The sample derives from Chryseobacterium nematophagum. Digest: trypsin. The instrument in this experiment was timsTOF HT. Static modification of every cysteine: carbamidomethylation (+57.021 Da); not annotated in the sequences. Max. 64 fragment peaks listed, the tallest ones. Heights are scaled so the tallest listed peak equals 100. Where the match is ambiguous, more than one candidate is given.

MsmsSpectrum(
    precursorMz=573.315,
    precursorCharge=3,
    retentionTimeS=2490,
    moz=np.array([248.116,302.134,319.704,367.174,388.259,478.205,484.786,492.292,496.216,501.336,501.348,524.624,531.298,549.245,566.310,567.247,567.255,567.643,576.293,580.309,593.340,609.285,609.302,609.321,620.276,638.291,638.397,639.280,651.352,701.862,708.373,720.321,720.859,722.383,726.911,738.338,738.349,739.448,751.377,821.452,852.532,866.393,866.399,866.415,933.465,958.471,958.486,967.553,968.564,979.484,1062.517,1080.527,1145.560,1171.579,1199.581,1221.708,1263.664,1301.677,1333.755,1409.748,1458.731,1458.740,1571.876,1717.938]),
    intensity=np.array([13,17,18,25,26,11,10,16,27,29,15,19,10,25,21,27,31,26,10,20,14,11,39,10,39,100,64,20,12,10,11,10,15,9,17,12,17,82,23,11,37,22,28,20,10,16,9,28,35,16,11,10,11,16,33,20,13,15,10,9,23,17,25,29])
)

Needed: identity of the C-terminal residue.
K, that is, lysine.

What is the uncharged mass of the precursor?
Mass (neutral) 1716.923 Da, computed as (m/z − 1.00728) × 3.

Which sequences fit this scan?
AGHTEAAIDLTHLAGLK, 0.99

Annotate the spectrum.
{"b3-H2O": 248.12, "internal-TEA": 302.13, "y6++": 319.70, "b4": 367.17, "y4": 388.26, "b5-H2O": 478.21, "b5": 496.22, "y5": 501.34, "b6-H2O": 549.25, "b6": 567.26, "precursor-NH3+++": 567.64, "b12++": 609.30, "b7-H2O": 620.28, "b7": 638.29, "y6": 638.40, "b15-H2O++": 720.86, "y14++": 726.91, "y7": 739.45, "b8": 751.38, "y8": 852.53, "b9": 866.40, "y9": 967.55, "y9 iso1": 968.56, "b10": 979.48, "b11-H2O": 1062.52, "b11": 1080.53, "b12-H2O": 1199.58, "y13-H2O": 1333.76, "b15": 1458.73, "y15-H2O": 1571.88, "precursor": 1717.94}

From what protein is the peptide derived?
3,4-dihydroxy-2-butanone 4-phosphate synthase (ribB, A0A3M7TIF2), residues 145 to 161.

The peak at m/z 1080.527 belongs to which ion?
You are looking at b11 at m/z 1080.527, which corresponds to the first 11 residues (AGHTEAAIDLT), charge 1+.

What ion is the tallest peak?
The signal at m/z 638.291 is annotated b7: the first 7 residues (AGHTEAA), charge 1+.